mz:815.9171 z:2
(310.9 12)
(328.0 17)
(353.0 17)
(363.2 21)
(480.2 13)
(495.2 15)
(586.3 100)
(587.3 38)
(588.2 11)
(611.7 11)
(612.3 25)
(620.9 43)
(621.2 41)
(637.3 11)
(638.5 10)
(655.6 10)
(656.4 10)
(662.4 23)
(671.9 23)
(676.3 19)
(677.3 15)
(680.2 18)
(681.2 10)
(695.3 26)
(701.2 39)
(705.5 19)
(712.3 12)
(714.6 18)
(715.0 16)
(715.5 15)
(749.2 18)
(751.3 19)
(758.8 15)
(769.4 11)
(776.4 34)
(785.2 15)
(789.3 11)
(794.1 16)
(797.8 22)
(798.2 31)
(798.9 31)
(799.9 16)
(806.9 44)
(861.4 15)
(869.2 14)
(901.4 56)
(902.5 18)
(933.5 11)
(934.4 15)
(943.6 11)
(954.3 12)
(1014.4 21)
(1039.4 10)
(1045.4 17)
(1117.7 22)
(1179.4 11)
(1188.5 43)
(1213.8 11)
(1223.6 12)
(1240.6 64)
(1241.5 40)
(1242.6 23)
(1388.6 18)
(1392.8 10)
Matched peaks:
586.3 → y(5)
701.2 → y(6) +D
901.4 → y(8) +TV
1014.4 → y(9) +I
1240.6 → y(11) +PE
620.9 → y(11)^2
715.0 → y(13)^2 +ST
1045.4 → b(10)
712.3 → b(7)-H2O
806.9 → parent-H2O^2
587.3 → y(5) isotope
902.5 → y(8) isotope
1241.5 → y(11) isotope
Assignment: TTSTPEITVDGERPK - confident, 99%
Formula: C68H115N19O27 | Monoisotopic mass: 1629.8210 Da | Precursor error: -0.8 ppm | Intensity explained: 36% | Bonds covered: 6 of 14 | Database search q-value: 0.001 | Protein match: PRIT domain-containing protein (A0AAU7BBB6) | Order taken from the database: S3-T4, P5-E6, T8-V9, G11-K15

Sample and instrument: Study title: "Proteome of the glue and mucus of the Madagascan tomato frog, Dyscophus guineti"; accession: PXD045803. Sample from Dyscophus guineti. Protein cleavage by trypsin. The instrument was Q Exactive. Fragment tolerance: 0.5 m/z.